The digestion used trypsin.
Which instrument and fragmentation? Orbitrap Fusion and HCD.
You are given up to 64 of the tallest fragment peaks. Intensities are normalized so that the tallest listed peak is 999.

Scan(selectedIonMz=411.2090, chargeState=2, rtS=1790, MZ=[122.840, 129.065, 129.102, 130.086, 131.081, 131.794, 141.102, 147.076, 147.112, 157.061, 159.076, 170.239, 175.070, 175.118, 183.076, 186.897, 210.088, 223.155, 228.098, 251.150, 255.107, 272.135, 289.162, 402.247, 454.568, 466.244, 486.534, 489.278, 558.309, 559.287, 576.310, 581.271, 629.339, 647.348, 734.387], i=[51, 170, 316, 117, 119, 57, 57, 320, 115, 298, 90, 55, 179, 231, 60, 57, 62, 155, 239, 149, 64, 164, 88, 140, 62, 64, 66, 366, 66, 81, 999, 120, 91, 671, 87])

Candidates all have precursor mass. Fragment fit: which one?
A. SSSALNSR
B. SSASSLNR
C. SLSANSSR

Candidate B.

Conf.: 99%
Fragment ions: 131.081 internal-SA-CO | 147.076 a2 | 157.061 b2-H2O | 159.076 internal-SA | 175.070 b2 | 175.118 y1 | 228.098 b3-H2O | 272.135 y2-NH3 | 289.162 y2 | 402.247 y3 | 489.278 y4 | 559.287 y5-NH3 | 576.310 y5 | 629.339 y6-H2O | 647.348 y6 | 734.387 y7